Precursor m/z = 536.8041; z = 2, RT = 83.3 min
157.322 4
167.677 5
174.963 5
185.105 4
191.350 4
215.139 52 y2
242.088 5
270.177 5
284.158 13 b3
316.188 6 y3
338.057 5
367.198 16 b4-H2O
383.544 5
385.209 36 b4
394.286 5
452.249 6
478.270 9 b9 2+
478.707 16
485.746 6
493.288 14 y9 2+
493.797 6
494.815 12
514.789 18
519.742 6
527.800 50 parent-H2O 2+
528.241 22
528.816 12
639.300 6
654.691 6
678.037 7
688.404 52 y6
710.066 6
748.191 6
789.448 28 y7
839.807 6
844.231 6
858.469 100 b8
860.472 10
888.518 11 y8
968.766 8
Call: SPVTPKFTPV, 0.99
Modified residues: none
Monoisotopic mass: 1071.5964 Da
Error: -2.6 ppm
Backbone bonds with an ion: 7 of 9
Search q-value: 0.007
Protein match: Zyxin (ZYX, Q15942)
Position in protein: 267-276
Taxon: Homo sapiens

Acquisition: Species of origin: Homo sapiens. Sample conditions: material: peripheral blood mononuclear cells; clinical group: acute myeloid leukemia; extract: HLA-bound peptides (immunoprecipitation). The workflow contained no protease digestion step. Precursor fragmentation: CID.